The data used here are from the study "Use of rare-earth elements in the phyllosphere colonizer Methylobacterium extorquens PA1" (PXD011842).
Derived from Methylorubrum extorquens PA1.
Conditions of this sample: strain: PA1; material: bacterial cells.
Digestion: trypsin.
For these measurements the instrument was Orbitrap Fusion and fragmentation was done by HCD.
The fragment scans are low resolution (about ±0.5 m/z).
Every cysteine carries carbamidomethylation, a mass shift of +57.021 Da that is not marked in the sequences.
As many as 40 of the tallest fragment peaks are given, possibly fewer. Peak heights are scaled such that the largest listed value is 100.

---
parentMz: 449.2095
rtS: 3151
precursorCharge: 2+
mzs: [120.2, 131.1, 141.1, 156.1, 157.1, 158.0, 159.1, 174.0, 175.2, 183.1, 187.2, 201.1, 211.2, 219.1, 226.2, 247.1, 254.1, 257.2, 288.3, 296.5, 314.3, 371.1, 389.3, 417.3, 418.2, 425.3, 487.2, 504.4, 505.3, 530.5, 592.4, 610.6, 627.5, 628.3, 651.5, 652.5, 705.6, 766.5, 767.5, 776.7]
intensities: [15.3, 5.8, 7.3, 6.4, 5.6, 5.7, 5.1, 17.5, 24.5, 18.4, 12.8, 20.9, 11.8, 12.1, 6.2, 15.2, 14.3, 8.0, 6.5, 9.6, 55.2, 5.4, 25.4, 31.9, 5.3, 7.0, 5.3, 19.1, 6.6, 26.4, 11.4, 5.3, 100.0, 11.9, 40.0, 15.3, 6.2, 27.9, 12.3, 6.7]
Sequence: MDFDTLR (confident, 99%)
Formula: C38H60N10O13S; Calculated mass: 896.4062 Da; Precursor error: -2.0 ppm; Intensity explained: 35%; Cleavages seen: 6 of 6; Protein: NADH-quinone oxidoreductase subunit F (nuoF, A0AAX3WMA2); Taxon: Methylorubrum extorquens; Precursor neutral mass: 896.404 Da; Order not fixed by the main ion series: none
What each peak is:
  175.2 y1
  288.3 y2
  389.3 y3
  504.4 y4
  651.5 y5
  766.5 y6
  247.1 b2
  487.2 y4-NH3
  219.1 a2
  120.2 imm(F)
  505.3 y4 isotope
  652.5 y5 isotope
  767.5 y6 isotope